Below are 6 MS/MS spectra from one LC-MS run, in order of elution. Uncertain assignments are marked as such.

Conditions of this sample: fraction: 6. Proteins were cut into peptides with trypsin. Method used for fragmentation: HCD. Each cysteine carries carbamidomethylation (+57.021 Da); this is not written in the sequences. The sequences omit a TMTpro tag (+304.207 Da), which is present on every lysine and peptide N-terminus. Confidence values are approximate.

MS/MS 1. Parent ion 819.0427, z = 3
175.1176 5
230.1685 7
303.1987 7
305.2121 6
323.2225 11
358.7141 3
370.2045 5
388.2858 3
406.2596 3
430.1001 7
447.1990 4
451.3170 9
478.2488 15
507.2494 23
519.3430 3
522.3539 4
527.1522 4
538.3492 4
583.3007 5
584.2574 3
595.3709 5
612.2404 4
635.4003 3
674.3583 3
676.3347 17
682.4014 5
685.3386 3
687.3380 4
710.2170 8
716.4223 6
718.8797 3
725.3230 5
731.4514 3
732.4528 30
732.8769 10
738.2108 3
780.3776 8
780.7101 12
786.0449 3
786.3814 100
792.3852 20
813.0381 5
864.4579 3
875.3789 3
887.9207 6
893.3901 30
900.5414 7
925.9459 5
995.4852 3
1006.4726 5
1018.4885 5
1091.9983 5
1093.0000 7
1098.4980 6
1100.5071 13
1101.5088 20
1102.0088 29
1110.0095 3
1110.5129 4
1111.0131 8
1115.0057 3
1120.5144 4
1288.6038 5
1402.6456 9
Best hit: YDRFS(+79.97)GGPANLPSSDSSGTR
Conf.: firm, 98%
Modifications: phosphorylation on S5
Fragment assignments:
175.1176 5 y_1
230.1685 7 n/a
303.1987 7 n/a
305.2121 6 tag ion
323.2225 11 n/a
358.7141 3 n/a
370.2045 5 b_3²⁺
388.2858 3 n/a
406.2596 3 n/a
430.1001 7 n/a
447.1990 4 y_9²⁺
451.3170 9 n/a
478.2488 15 b_5-H3PO4²⁺
507.2494 23 y_5
519.3430 3 n/a
522.3539 4 n/a
527.1522 4 n/a
538.3492 4 n/a
583.3007 5 b_2
584.2574 3 b_7²⁺
595.3709 5 n/a
612.2404 4 n/a
635.4003 3 n/a
674.3583 3 n/a
676.3347 17 b_10-H3PO4²⁺
682.4014 5 n/a
685.3386 3 n/a
687.3380 4 n/a
710.2170 8 n/a
716.4223 6 n/a
718.8797 3 n/a
725.3230 5 b_10²⁺
731.4514 3 n/a
732.4528 30 n/a
732.8769 10 b_11-H3PO4²⁺
738.2108 3 n/a
780.3776 8 n/a
780.7101 12 n/a
786.0449 3 n/a
786.3814 100 precursor-H3PO4³⁺
792.3852 20 n/a
813.0381 5 precursor-H2O³⁺
864.4579 3 n/a
875.3789 3 y_9-H2O
887.9207 6 y_18-H3PO4²⁺
893.3901 30 y_9
900.5414 7 n/a
925.9459 5 b_15-H3PO4²⁺
995.4852 3 n/a
1006.4726 5 y_10
1018.4885 5 n/a
1091.9983 5 n/a
1093.0000 7 n/a
1098.4980 6 n/a
1100.5071 13 n/a
1101.5088 20 n/a
1102.0088 29 n/a
1110.0095 3 n/a
1110.5129 4 n/a
1111.0131 8 n/a
1115.0057 3 n/a
1120.5144 4 y_11
1288.6038 5 y_13
1402.6456 9 y_15

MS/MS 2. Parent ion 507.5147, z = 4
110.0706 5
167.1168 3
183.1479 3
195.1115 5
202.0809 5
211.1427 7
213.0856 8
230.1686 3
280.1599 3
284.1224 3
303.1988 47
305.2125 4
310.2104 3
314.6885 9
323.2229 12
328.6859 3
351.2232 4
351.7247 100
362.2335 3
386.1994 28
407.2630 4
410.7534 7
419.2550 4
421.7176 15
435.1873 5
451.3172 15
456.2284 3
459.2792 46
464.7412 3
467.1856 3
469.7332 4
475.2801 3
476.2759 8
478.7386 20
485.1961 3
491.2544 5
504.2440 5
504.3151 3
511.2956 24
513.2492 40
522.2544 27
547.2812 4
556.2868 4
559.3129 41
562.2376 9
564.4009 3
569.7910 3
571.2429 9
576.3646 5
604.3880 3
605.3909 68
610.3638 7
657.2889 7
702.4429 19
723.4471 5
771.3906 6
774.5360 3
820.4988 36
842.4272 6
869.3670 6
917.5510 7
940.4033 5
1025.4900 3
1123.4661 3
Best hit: GGGT(+79.97)PDANSLAPPGK
Conf.: firm, 99%
Modifications: phosphorylation on T4
Fragment assignments:
110.0706 5 n/a
167.1168 3 internal PP-CO
183.1479 3 n/a
195.1115 5 internal PP
202.0809 5 internal NS
211.1427 7 n/a
213.0856 8 internal PD
230.1686 3 n/a
280.1599 3 n/a
284.1224 3 internal PDA
303.1988 47 y_3²⁺
305.2125 4 tag ion
310.2104 3 n/a
314.6885 9 n/a
323.2229 12 n/a
328.6859 3 n/a
351.2232 4 n/a
351.7247 100 y_4²⁺
362.2335 3 b_1
386.1994 28 internal ANSL
407.2630 4 n/a
410.7534 7 n/a
419.2550 4 b_2
421.7176 15 n/a
435.1873 5 n/a
451.3172 15 y_1
456.2284 3 n/a
459.2792 46 n/a
464.7412 3 n/a
467.1856 3 n/a
469.7332 4 n/a
475.2801 3 n/a
476.2759 8 b_3
478.7386 20 n/a
485.1961 3 internal PDANS
491.2544 5 n/a
504.2440 5 n/a
504.3151 3 n/a
511.2956 24 n/a
513.2492 40 n/a
522.2544 27 n/a
547.2812 4 n/a
556.2868 4 n/a
559.3129 41 b_4-H3PO4
562.2376 9 n/a
564.4009 3 n/a
569.7910 3 n/a
571.2429 9 n/a
576.3646 5 n/a
604.3880 3 n/a
605.3909 68 y_3
610.3638 7 n/a
657.2889 7 b_4
702.4429 19 y_4
723.4471 5 n/a
771.3906 6 b_6-H3PO4
774.5360 3 n/a
820.4988 36 n/a
842.4272 6 b_7-H3PO4
869.3670 6 b_6
917.5510 7 n/a
940.4033 5 b_7
1025.4900 3 n/a
1123.4661 3 b_9-H2O

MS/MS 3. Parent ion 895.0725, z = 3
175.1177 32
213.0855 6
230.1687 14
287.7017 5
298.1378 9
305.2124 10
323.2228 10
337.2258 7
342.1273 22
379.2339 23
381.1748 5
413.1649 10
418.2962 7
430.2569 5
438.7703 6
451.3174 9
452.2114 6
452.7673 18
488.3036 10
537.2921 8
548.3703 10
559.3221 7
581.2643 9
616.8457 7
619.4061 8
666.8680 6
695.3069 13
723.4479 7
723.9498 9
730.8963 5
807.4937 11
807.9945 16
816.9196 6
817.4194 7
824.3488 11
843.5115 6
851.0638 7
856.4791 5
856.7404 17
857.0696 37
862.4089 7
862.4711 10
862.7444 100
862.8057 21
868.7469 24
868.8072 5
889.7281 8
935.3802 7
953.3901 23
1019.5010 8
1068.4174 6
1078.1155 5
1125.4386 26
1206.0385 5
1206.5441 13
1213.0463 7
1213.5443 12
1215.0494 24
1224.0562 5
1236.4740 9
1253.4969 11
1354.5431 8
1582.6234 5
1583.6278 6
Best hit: IRNS(+79.97)FVNNTQGDEENGFSDR
Conf.: firm, 98%
Modifications: phosphorylation on S4
Fragment assignments:
175.1177 32 y_1
213.0855 6 n/a
230.1687 14 n/a
287.7017 5 b_2²⁺
298.1378 9 n/a
305.2124 10 tag ion
323.2228 10 n/a
337.2258 7 n/a
342.1273 22 n/a
379.2339 23 b_4-H3PO4²⁺
381.1748 5 n/a
413.1649 10 n/a
418.2962 7 b_1
430.2569 5 n/a
438.7703 6 n/a
451.3174 9 n/a
452.2114 6 n/a
452.7673 18 b_5-H3PO4²⁺
488.3036 10 n/a
537.2921 8 n/a
548.3703 10 n/a
559.3221 7 b_7-H3PO4²⁺
581.2643 9 y_5
616.8457 7 n/a
619.4061 8 n/a
666.8680 6 b_9-H3PO4²⁺
695.3069 13 y_6
723.4479 7 n/a
723.9498 9 n/a
730.8963 5 b_10-H3PO4²⁺
807.4937 11 n/a
807.9945 16 n/a
816.9196 6 b_12-H3PO4²⁺
817.4194 7 b_12-H3PO4²⁺ 13C
824.3488 11 y_7
843.5115 6 n/a
851.0638 7 n/a
856.4791 5 n/a
856.7404 17 n/a
857.0696 37 n/a
862.4089 7 precursor-H3PO4³⁺
862.4711 10 n/a
862.7444 100 n/a
862.8057 21 n/a
868.7469 24 n/a
868.8072 5 n/a
889.7281 8 n/a
935.3802 7 y_8-H2O
953.3901 23 y_8
1019.5010 8 n/a
1068.4174 6 y_9
1078.1155 5 n/a
1125.4386 26 y_10
1206.0385 5 n/a
1206.5441 13 n/a
1213.0463 7 n/a
1213.5443 12 n/a
1215.0494 24 n/a
1224.0562 5 n/a
1236.4740 9 y_11-NH3
1253.4969 11 y_11
1354.5431 8 y_12
1582.6234 5 y_14
1583.6278 6 y_14 13C

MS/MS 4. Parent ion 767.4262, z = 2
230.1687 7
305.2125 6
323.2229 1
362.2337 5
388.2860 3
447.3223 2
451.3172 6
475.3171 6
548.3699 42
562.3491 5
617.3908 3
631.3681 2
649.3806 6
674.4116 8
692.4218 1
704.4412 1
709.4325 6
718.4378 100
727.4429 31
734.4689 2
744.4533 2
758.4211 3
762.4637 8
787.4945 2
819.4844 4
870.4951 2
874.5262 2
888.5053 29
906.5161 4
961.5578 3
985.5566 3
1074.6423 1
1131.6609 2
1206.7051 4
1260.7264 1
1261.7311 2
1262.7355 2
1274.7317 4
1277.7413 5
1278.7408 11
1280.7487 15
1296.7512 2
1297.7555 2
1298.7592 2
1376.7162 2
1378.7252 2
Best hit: GLSSLGS(+79.97)PK
Conf.: firm, 99%
Modifications: phosphorylation on S7
Fragment assignments:
230.1687 7 n/a
305.2125 6 tag ion
323.2229 1 n/a
362.2337 5 b_1
388.2860 3 n/a
447.3223 2 a_2
451.3172 6 y_1
475.3171 6 b_2
548.3699 42 y_2
562.3491 5 b_3
617.3908 3 y_3-H3PO4
631.3681 2 b_4-H2O
649.3806 6 b_4
674.4116 8 y_4-H3PO4
692.4218 1 n/a
704.4412 1 n/a
709.4325 6 n/a
718.4378 100 precursor-H3PO4²⁺
727.4429 31 n/a
734.4689 2 a_5
744.4533 2 b_5-H2O
758.4211 3 precursor-H2O²⁺
762.4637 8 b_5
787.4945 2 y_5-H3PO4
819.4844 4 b_6
870.4951 2 n/a
874.5262 2 y_6-H3PO4
888.5053 29 b_7-H3PO4
906.5161 4 n/a
961.5578 3 y_7-H3PO4
985.5566 3 b_8-H3PO4
1074.6423 1 y_8-H3PO4
1131.6609 2 n/a
1206.7051 4 n/a
1260.7264 1 n/a
1261.7311 2 n/a
1262.7355 2 n/a
1274.7317 4 n/a
1277.7413 5 n/a
1278.7408 11 n/a
1280.7487 15 n/a
1296.7512 2 n/a
1297.7555 2 n/a
1298.7592 2 n/a
1376.7162 2 n/a
1378.7252 2 n/a

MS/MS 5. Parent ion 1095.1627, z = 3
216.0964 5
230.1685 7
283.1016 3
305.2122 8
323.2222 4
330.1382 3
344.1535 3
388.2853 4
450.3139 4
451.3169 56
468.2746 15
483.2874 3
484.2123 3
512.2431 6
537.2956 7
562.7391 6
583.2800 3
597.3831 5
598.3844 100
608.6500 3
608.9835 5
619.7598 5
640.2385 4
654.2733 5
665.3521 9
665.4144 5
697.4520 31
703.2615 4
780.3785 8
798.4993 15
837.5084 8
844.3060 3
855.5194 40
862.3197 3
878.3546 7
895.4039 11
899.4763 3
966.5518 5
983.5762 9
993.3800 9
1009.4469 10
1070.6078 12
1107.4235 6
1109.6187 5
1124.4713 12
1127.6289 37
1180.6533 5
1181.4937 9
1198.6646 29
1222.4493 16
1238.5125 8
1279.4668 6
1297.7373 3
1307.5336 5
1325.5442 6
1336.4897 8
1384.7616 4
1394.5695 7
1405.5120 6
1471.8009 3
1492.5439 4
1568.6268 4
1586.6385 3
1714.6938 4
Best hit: YS(+79.97)QDDNDGGSSSSGASSVAGSQGTVFK
Conf.: firm, 98%
Modifications: phosphorylation on S2
Fragment assignments:
216.0964 5 internal SQ
230.1685 7 n/a
283.1016 3 n/a
305.2122 8 tag ion
323.2222 4 n/a
330.1382 3 internal GSQG
344.1535 3 internal AGSQ
388.2853 4 n/a
450.3139 4 n/a
451.3169 56 y_1
468.2746 15 b_1
483.2874 3 y_6-H2O²⁺
484.2123 3 n/a
512.2431 6 n/a
537.2956 7 b_2-H3PO4
562.7391 6 n/a
583.2800 3 n/a
597.3831 5 n/a
598.3844 100 y_2
608.6500 3 n/a
608.9835 5 n/a
619.7598 5 n/a
640.2385 4 n/a
654.2733 5 n/a
665.3521 9 b_3-H3PO4
665.4144 5 n/a
697.4520 31 y_3
703.2615 4 n/a
780.3785 8 b_4-H3PO4
798.4993 15 y_4
837.5084 8 y_5-H2O
844.3060 3 n/a
855.5194 40 y_5
862.3197 3 n/a
878.3546 7 b_4
895.4039 11 b_5-H3PO4
899.4763 3 n/a
966.5518 5 y_6-NH3
983.5762 9 y_6
993.3800 9 b_5
1009.4469 10 b_6-H3PO4
1070.6078 12 y_7
1107.4235 6 b_6
1109.6187 5 y_8-H2O
1124.4713 12 b_7-H3PO4
1127.6289 37 y_8
1180.6533 5 y_9-H2O
1181.4937 9 b_8-H3PO4
1198.6646 29 y_9
1222.4493 16 b_7
1238.5125 8 b_9-H3PO4
1279.4668 6 b_8
1297.7373 3 y_10
1307.5336 5 n/a
1325.5442 6 b_10-H3PO4
1336.4897 8 b_9
1384.7616 4 y_11
1394.5695 7 n/a
1405.5120 6 b_10-H2O
1471.8009 3 y_12
1492.5439 4 b_11-H2O
1568.6268 4 n/a
1586.6385 3 b_13-H3PO4
1714.6938 4 b_15-H3PO4

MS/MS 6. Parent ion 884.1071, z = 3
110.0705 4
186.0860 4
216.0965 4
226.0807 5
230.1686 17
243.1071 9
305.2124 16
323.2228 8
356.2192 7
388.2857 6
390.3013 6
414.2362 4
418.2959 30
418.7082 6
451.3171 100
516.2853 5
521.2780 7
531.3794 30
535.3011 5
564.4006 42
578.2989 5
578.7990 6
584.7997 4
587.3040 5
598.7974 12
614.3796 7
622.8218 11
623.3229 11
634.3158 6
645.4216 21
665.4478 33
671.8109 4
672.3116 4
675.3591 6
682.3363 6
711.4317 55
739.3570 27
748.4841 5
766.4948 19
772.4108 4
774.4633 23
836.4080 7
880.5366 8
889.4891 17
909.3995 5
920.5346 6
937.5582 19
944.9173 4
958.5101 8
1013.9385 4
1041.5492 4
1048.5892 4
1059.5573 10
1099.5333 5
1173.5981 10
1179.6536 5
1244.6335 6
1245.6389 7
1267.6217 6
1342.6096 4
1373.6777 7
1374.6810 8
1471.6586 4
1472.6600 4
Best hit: LINEDS(+79.97)TNAENQGNTTLK
Conf.: fair, 80%
Runners-up: LINEDST(+79.97)NAENQGNTTLK, speculative, 20%
These differ only in where the modification sits.
Fragment assignments (best match):
110.0705 4 n/a
186.0860 4 internal NA
216.0965 4 internal TN
226.0807 5 n/a
230.1686 17 n/a
243.1071 9 internal NQ
305.2124 16 tag ion
323.2228 8 n/a
356.2192 7 n/a
388.2857 6 n/a
390.3013 6 a_1
414.2362 4 n/a
418.2959 30 b_1
418.7082 6 n/a
451.3171 100 y_1
516.2853 5 n/a
521.2780 7 n/a
531.3794 30 b_2
535.3011 5 n/a
564.4006 42 y_2
578.2989 5 n/a
578.7990 6 n/a
584.7997 4 n/a
587.3040 5 n/a
598.7974 12 n/a
614.3796 7 n/a
622.8218 11 n/a
623.3229 11 n/a
634.3158 6 n/a
645.4216 21 b_3
665.4478 33 y_3
671.8109 4 n/a
672.3116 4 n/a
675.3591 6 n/a
682.3363 6 n/a
711.4317 55 n/a
739.3570 27 n/a
748.4841 5 y_4-H2O
766.4948 19 y_4
772.4108 4 n/a
774.4633 23 b_4
836.4080 7 n/a
880.5366 8 y_5
889.4891 17 b_5
909.3995 5 n/a
920.5346 6 y_6-NH3
937.5582 19 y_6
944.9173 4 n/a
958.5101 8 b_6-H3PO4
1013.9385 4 n/a
1041.5492 4 n/a
1048.5892 4 y_7-NH3
1059.5573 10 b_7-H3PO4
1099.5333 5 n/a
1173.5981 10 b_8-H3PO4
1179.6536 5 y_8
1244.6335 6 b_9-H3PO4
1245.6389 7 b_9-H3PO4 13C
1267.6217 6 n/a
1342.6096 4 b_9
1373.6777 7 b_10-H3PO4
1374.6810 8 b_10-H3PO4 13C
1471.6586 4 b_10
1472.6600 4 b_10 13C